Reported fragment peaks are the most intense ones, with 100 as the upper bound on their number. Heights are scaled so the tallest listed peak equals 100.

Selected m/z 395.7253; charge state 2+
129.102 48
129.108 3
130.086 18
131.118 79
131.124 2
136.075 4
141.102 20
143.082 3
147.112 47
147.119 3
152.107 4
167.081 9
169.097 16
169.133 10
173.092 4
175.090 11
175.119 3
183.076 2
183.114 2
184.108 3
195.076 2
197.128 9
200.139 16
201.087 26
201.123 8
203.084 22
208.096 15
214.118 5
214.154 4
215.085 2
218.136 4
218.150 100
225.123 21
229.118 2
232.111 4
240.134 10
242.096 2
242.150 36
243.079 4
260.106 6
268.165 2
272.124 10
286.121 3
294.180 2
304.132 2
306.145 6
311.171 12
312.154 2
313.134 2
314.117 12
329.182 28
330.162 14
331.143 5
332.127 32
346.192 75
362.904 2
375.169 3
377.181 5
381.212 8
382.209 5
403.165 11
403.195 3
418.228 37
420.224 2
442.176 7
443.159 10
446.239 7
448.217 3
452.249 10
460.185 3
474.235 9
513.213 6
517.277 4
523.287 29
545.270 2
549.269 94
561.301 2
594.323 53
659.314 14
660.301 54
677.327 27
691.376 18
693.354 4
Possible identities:
* VPAAAYAK (very high)
Calculated monoisotopic mass: 789.4385 Da
Error: -3.1 ppm
Backbone bonds with an ion: 7 of 7
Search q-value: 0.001
Precursor neutral mass: 789.436 Da
Order taken from the database: none
Peak labels: 147.11: y1+, 218.15: y2+, 381.21: y3+, 452.25: y4+, 523.29: y5+, 594.32: y6+, 691.38: y7+, 346.19: y7++, 197.13: b2+, 268.17: b3+, 129.10: y1-H2O+, 130.09: y1-NH3+, 200.14: y2-H2O+, 201.12: y2-NH3+, 169.13: a2+, 214.12: int(AAA), 240.13: int(PAA), 306.15: int(AAY), 311.17: int(PAAA), 377.18: int(AAAY), 474.24: int(PAAAY), 545.27: int(PAAAYA), 136.08: imm Y

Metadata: The sample derives from Marchantia polymorpha. Digestion protease: trypsin. Mass spectrometer: Orbitrap Exploris 480. Fragmentation method: HCD.